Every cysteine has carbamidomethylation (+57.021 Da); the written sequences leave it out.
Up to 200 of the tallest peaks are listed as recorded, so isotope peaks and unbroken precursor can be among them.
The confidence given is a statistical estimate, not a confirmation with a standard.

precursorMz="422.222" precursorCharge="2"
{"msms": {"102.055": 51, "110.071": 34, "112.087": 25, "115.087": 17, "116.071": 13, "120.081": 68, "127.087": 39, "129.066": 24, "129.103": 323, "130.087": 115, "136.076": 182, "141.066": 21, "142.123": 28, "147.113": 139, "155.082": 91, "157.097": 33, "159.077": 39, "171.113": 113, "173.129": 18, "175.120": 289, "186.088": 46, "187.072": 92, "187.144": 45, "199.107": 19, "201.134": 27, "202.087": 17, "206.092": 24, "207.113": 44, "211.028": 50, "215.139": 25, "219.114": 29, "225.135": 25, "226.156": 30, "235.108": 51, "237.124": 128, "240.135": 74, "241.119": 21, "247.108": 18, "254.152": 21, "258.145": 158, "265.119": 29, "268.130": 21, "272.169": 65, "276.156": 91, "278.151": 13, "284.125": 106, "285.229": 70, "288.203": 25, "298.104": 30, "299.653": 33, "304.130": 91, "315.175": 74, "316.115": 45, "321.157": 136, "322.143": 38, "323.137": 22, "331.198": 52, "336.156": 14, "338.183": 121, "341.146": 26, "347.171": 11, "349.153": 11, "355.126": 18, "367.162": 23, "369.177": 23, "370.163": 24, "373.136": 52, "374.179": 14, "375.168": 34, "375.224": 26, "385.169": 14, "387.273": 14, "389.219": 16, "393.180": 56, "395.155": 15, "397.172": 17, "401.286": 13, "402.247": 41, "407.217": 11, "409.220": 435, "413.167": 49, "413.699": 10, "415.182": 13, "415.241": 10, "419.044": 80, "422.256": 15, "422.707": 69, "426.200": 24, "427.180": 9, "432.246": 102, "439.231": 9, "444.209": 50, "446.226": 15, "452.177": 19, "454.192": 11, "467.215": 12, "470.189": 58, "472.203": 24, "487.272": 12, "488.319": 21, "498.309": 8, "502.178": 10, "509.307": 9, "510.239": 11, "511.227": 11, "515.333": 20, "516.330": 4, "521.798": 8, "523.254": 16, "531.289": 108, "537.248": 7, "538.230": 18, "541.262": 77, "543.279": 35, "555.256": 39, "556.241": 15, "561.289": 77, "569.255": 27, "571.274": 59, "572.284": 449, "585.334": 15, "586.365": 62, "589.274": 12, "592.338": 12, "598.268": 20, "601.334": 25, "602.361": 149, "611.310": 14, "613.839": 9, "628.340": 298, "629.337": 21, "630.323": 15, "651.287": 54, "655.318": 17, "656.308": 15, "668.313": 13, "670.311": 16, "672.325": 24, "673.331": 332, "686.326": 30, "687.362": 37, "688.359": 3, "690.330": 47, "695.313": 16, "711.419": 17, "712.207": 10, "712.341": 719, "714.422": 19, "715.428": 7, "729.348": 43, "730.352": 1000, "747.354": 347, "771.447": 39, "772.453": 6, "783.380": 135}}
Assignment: LGTYAYR (secure)
Chemical formula: C39H58N10O11
Monoisotopic mass: 842.4287 Da
Explained intensity: 45%
Source protein: GH18 domain-containing protein (g.25228, A0A1B6GPN3)
Observed mass: 842.429 Da
Labelled peaks: 112.087 (imm(R-NH3)), 136.076 (imm(Y)), 141.066 (int(GT-H2O)), 159.077 (int(GT)), 171.113 (b2), 175.120 (y1), 207.113 (int(YA-CO)), 235.108 (int(YA)), 237.124 (int(TY-CO)), 247.108 (int(TY-H2O)), 254.152 (b3-H2O), 265.119 (int(TY)), 304.130 (int(GTY-H2O)), 321.157 (y2-NH3), 322.143 (int(GTY)), 336.156 (int(TYA)), 338.183 (y2), 393.180 (int(GTYA)), 409.220 (y3), 555.256 (y4-NH3), 572.284 (y4), 655.318 (y5-H2O), 656.308 (y5-NH3), 673.331 (y5), 712.341 (y6-H2O), 730.352 (y6)

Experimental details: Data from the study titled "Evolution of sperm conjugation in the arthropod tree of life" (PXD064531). The enzyme used for digestion was trypsin. The spectra were recorded on Orbitrap Fusion Lumos.